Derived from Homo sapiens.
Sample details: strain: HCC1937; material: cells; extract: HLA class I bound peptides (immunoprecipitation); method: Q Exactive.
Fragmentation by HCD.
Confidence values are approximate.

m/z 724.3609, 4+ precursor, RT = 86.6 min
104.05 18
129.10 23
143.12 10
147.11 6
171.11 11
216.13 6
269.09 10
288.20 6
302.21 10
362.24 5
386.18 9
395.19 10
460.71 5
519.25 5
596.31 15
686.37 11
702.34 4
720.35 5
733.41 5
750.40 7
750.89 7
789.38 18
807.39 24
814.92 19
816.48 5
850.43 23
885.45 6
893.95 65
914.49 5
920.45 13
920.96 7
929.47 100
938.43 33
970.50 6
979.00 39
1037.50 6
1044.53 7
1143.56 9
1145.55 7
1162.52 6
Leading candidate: NKTSTTSSMVASAEQPRGNVDEELSKK, 0.90
Mods: none
Molecular formula: C117H200N36O47S
Precursor error: +2.0 ppm
Cleavages seen: 12 of 26
Taxon: Homo sapiens
Residues the ladder does not order: N1-S7, P16-D21, E22-L24, S25-K26
Ions assigned:
104.05 18 immonium M
129.10 23 y1-H2O
143.12 10 internal-VA-CO
147.11 6 y1
171.11 11 internal-VA
216.13 6 internal-SK
269.09 10 ?
288.20 6 ?
302.21 10 ?
362.24 5 y3
386.18 9 ?
395.19 10 b8-H2O++
460.71 5 b9-H2O++
519.25 5 b10++
596.31 15 ?
686.37 11 y12++
702.34 4 b7-H2O
720.35 5 b7
733.41 5 y6
750.40 7 y13++
750.89 7 y13++ isotope
789.38 18 b8-H2O
807.39 24 b8
814.92 19 y14++
816.48 5 ?
850.43 23 y15++
885.45 6 ?
893.95 65 y16++
914.49 5 ?
920.45 13 ?
920.96 7 y17-NH3++
929.47 100 y17++
938.43 33 b9
970.50 6 ?
979.00 39 y18++
1037.50 6 b10
1044.53 7 y19++
1143.56 9 ?
1145.55 7 ?
1162.52 6 ?